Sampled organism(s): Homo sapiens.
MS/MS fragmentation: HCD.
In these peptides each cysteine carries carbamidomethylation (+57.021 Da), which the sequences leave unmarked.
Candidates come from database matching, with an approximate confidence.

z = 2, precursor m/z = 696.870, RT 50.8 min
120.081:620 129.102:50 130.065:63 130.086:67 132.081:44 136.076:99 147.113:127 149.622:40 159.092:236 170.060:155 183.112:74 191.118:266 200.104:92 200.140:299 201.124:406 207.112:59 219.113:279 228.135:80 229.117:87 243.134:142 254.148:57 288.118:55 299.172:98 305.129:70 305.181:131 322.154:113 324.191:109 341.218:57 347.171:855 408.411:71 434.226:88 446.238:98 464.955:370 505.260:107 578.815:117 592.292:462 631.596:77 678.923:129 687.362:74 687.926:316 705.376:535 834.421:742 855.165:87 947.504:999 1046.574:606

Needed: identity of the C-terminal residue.
Lysine, K.

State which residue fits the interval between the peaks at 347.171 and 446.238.
The gap equals 99.067 and corresponds to valine (V), which has a residue mass of 99.068.

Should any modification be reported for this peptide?
Nope.

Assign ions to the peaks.
120.08 imm. F; 129.10 y1-H2O; 130.09 y1-NH3; 147.11 y1; 183.11 int(LS-H2O); 191.12 a2; 200.10 int(AQ); 200.14 int(QV-CO); 201.12 int(LS); 219.11 b2; 228.14 int(QV); 243.13 int(LE); 288.12 int(SAE); 299.17 int(AQV); 305.18 y3; 341.22 int(QVL); 347.17 b3; 434.23 y4; 446.24 b4; 505.26 y5; 578.82 y11-H2O^2; 592.29 y6; 687.36 y7-H2O; 705.38 y7; 834.42 y8; 947.50 y9; 1046.57 y10

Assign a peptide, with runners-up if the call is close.
FAQVLELSAEASK 0.99

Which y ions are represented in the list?
y1, y3, y4, y5, y6, y7, y8, y9 and y10.

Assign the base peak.
For m/z 947.504, the assignment is y9: the last 9 residues (LELSAEASK), charge 1+.

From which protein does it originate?
HAUS augmin-like complex subunit 8 (HAUS8, Q9BT25), residues 312 to 324.